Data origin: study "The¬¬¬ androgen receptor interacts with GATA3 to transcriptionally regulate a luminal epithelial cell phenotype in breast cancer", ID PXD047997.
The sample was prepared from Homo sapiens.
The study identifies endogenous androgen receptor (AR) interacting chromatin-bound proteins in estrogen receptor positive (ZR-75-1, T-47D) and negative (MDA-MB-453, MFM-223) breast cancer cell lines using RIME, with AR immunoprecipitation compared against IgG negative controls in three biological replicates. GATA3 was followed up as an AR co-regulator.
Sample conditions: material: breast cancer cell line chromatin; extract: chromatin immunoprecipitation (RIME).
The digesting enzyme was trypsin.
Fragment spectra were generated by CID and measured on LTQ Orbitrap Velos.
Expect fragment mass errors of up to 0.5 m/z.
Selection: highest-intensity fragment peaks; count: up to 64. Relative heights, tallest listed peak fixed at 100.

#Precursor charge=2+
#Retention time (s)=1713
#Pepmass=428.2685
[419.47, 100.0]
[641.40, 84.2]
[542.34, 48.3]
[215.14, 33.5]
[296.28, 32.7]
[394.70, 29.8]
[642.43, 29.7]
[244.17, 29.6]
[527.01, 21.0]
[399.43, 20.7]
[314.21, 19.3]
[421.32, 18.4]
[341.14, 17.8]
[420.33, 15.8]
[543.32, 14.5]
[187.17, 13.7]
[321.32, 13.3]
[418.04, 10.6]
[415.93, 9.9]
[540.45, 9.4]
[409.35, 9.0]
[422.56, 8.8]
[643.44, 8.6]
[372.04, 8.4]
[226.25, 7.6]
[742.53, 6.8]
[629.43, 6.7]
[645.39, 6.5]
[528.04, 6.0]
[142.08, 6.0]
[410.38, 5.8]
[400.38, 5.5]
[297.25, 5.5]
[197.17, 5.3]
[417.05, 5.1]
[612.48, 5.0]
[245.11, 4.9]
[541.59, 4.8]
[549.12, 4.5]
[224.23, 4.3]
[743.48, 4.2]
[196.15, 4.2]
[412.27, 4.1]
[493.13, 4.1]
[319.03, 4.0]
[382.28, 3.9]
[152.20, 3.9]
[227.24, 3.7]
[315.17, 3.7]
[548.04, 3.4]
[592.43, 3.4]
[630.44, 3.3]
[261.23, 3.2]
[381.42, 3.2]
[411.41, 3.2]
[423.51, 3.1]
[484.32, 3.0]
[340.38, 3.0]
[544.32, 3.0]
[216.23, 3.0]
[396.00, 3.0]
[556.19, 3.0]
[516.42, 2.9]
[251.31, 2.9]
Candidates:
1) IASGVIAPK (0.90)
Mods: none; Formula: C39H70N10O11; Mass error: -0.1 ppm; Explained intensity: 25%; Bond coverage: 3 of 8; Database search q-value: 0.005; Protein match: Transmembrane protease serine 11A (TMPRSS11A, Q6ZMR5); Location: 187-195; Species: Homo sapiens; Neutral mass: 854.522 Da
Annotated peaks:
m/z 215.14: y4^2
m/z 226.25: y2-18
m/z 244.17: y2 or a3
m/z 372.04: y8^2
m/z 419.47: precursor-18^2
m/z 612.48: b7
m/z 742.53: y8
m/z 743.48: y8 M+1